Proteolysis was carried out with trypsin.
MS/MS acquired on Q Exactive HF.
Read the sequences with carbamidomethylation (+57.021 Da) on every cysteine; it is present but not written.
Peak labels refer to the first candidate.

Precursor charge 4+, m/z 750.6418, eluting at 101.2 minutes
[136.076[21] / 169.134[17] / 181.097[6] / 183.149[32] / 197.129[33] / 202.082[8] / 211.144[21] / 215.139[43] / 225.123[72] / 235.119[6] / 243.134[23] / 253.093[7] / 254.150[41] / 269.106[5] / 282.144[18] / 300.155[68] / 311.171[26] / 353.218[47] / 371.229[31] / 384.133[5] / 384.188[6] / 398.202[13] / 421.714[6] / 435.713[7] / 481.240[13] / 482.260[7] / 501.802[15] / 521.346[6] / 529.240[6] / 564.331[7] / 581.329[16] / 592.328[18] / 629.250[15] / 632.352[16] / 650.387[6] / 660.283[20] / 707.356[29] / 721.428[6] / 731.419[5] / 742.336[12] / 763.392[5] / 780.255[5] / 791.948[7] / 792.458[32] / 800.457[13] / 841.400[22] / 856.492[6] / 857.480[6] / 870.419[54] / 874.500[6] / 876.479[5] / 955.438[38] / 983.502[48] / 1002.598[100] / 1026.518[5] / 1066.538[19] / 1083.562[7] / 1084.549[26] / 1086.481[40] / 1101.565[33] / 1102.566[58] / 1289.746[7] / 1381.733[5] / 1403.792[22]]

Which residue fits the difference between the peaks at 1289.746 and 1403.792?
The spacing of 114.046 matches asparagine (N), whose residue mass is 114.043.

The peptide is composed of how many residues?
Peptide length = 27 residues.

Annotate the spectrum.
1002.598 = y9; 300.155 = internal AEV; 353.218 = internal PIAA; 1086.481 = b9; 955.438 = b8; 792.458 = y7; 311.171 = internal NPV; 841.400 = b7; 1403.792 = y13; 136.076 = imm. Y; 282.144 = internal AEV-H2O; 632.352 = internal PHALVN; 581.329 = internal PIAAEV; 629.250 = b5; 501.802 = y9(2+); 398.202 = internal SNPV; 800.457 = y15(2+); 742.336 = b6; 482.260 = internal PIAAE; 791.948 = y15-NH3(2+); 1289.746 = y12; 721.428 = y6; 521.346 = y4; 650.387 = y5; 857.480 = y16(2+)

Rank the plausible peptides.
YCPHALVNMISNPVNSTVPIAAEVFKK, 99%

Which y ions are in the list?
y4, y5, y6, y7, y9, y12, y13, y15 and y16.

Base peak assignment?
Peak at m/z 1002.598, assigned y9: the last 9 residues (PIAAEVFKK), charge 1+.